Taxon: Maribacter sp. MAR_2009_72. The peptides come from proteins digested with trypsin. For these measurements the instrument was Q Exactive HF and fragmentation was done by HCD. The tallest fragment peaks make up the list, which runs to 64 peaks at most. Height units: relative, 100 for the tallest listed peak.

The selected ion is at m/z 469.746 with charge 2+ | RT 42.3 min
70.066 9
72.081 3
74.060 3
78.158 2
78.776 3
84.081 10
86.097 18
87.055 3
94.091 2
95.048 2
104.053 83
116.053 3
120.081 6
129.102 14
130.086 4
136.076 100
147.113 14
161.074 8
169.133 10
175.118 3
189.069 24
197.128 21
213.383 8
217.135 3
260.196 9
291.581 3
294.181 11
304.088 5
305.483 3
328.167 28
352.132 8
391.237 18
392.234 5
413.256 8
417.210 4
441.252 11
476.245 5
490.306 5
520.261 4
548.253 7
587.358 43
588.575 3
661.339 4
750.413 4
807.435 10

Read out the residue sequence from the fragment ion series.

Precursor (2+) at m/z 469.746: neutral mass 937.477 Da.

y series from the C-terminal end, starting value H2O + H+ (19.018):
y1 147.113: +128.095 = K
y2 260.196: +113.083 = L/I
y3 391.237: +131.041 = M
y4 490.306: +99.069 = V
y5 587.358: +97.052 = P
y7 807.435: +220.077 = a gap that may be G + Y (this step gives no order)
Step from the last y ion to MH+: 131.05 = M

b ladder, read from the N-terminal end, beginning with a proton (1.007):
b2 189.069: +188.062 = a gap that may be G + M, or S + T (this step gives no order)
b3 352.132: +163.063 = Y
b5 548.253: +196.121 = a gap that may be P + V (this step gives no order)
Final b -> MH+ less water: 372.22 = a stretch of undetermined residues

From b 189.069, y 807.435 and the neutral mass: 57.01 = G

This spectrum was matched to MGYPVMIK, which has a computed mass of 937.477 Da. Caveat: nothing in these steps tells L from I.

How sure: 0.99
Peak assignments: 147.113 (y1), 260.196 (y2), 391.237 (y3), 490.306 (y4), 587.358 (y5), 294.181 (y5^2), 807.435 (y7), 189.069 (b2), 352.132 (b3), 548.253 (b5), 129.102 (y1-18), 130.086 (y1-17), 161.074 (a2), 520.261 (a5), 169.133 (internal PV-28), 197.128 (internal PV), 328.167 (internal PVM), 417.210 (internal GYPV), 441.252 (internal PVMI), 70.066 (immonium P), 72.081 (immonium V), 84.081 (immonium K-17), 86.097 (immonium L/I), 104.053 (immonium M), 136.076 (immonium Y)